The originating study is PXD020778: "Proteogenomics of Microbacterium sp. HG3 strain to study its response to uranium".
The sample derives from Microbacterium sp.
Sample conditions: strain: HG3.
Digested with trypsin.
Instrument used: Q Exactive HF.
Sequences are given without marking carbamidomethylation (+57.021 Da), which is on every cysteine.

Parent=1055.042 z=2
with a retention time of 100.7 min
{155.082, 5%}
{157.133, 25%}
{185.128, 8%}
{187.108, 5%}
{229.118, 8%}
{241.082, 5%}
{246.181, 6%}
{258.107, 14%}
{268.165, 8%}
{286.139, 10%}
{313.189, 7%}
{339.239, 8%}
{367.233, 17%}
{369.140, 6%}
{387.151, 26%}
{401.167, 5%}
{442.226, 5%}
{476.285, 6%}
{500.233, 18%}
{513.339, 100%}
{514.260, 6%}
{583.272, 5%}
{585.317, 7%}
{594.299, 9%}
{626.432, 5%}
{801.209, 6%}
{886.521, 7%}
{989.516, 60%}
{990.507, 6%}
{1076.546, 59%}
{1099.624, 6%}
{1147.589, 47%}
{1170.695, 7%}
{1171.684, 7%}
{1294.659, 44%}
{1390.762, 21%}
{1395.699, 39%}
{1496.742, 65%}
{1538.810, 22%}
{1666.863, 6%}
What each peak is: y5 = 594.299, y9 = 989.516, y10 = 1076.546, y11 = 1147.589, y12 = 1294.659, y13 = 1395.699, y14 = 1496.742, y16 = 1666.863, b2 = 229.118, b5 = 500.233, int AL-CO = 157.133, int AL = 185.128, int DGI = 286.139, int DVDG = 387.151
Suggested sequence: IDVDGITTFASPNALSAFNR 80%; LDVDGITTFASPNALSAFNR 10%
These differ only by I and L, which have the same mass.
Neutral mass: 2108.069 Da